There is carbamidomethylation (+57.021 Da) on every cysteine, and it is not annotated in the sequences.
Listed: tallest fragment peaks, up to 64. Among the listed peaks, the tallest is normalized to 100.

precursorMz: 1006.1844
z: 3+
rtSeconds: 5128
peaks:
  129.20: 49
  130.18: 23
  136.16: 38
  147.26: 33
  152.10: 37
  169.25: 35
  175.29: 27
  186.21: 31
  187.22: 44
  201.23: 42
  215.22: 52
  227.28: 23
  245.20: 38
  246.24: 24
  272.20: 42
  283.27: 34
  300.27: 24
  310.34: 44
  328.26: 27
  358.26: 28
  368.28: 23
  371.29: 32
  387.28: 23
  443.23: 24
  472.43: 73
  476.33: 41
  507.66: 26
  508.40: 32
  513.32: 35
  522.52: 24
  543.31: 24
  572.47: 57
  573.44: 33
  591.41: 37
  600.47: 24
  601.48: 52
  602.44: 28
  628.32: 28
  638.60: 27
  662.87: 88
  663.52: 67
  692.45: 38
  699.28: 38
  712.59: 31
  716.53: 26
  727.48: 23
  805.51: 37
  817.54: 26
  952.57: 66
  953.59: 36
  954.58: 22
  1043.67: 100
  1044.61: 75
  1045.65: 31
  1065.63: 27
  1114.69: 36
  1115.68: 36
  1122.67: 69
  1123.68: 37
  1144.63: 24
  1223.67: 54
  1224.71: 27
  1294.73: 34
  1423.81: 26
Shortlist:
1. PANLKWDEVGVDVVAEATGLFLTDETAR (confidence 99%)
Modifications: none
Calculated mass: 3015.5189 Da
Precursor error: +4.1 ppm
Matched intensity: 33%
Bonds covered: 14 of 27
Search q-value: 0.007
Protein match: Glyceraldehyde-3-phosphate dehydrogenase A (gapA, P0A9B4)
Termini: one end was not made by the enzyme
Peak labels:
175.29: y1
246.24: y2
476.33: y4
591.41: y5
692.45: y6
805.51: y7
952.57: y8
1065.63: y9
1122.67: y10
1223.67: y11
1294.73: y12
169.25: b2
283.27: b3
662.87: b12^2
368.28: a4
712.59: b13^2 or y13^2
1423.81: y13 or b13
953.59: y8 iso1
1123.68: y10 iso1
1224.71: y11 iso1

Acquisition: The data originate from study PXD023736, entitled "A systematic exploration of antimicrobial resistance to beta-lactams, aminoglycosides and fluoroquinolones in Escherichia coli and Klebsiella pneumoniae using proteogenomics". Organism(s): Escherichia coli. Sample conditions: material: cell pellet; medium: Mueller-Hinton II broth; time: overnight culture. Protease for the digest: trypsin. Instrument and fragmentation method: Orbitrap Fusion Lumos, HCD. MS2 resolution: low (0.5 m/z tolerance).